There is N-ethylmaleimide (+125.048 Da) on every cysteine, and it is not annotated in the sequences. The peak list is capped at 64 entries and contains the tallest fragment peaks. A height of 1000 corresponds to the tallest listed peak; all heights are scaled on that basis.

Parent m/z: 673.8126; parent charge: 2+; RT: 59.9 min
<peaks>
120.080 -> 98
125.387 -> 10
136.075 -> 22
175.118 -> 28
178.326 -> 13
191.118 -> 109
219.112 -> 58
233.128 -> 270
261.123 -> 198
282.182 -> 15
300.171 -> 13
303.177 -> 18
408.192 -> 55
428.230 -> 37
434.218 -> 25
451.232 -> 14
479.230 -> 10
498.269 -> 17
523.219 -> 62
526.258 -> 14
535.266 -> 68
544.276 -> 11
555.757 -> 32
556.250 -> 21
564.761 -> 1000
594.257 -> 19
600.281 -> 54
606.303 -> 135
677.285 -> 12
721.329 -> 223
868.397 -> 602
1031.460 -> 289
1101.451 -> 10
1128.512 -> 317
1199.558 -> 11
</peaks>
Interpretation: FAPYFDATMQR
Estimated confidence: secure
Modified residues: none | Monoisotopic mass: 1345.6125 Da | Explained intensity: 96% | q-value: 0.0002 | Order not shown by the fragments: none
Fragment ions:
* 564.76 = y9^2+
* 868.40 = y7
* 1128.51 = y9
* 1031.46 = y8
* 233.13 = internal-PY-CO
* 721.33 = y6
* 261.12 = internal-PY
* 606.30 = y5
* 191.12 = a2
* 120.08 = immonium F
* 535.27 = y4
* 523.22 = internal-PYFD
* 219.11 = b2
* 408.19 = internal-PYF
* 600.28 = y10^2+
* 555.76 = y9-H2O^2+
* 175.12 = y1
* 434.22 = y3
* 136.08 = immonium Y
* 556.25 = y9-NH3^2+
* 594.26 = internal-PYFDA
* 303.18 = y2
* 451.23 = a4
* 1199.56 = y10
* 479.23 = b4

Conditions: The study's record names Yarrowia lipolytica and Rhodotorula toruloides. Experimental condition: strain: IFO0880; material: cells; method: label-free data-dependent acquisition, Orbitrap Fusion Lumos. Protease used: trypsin. Fragmentation technique: HCD.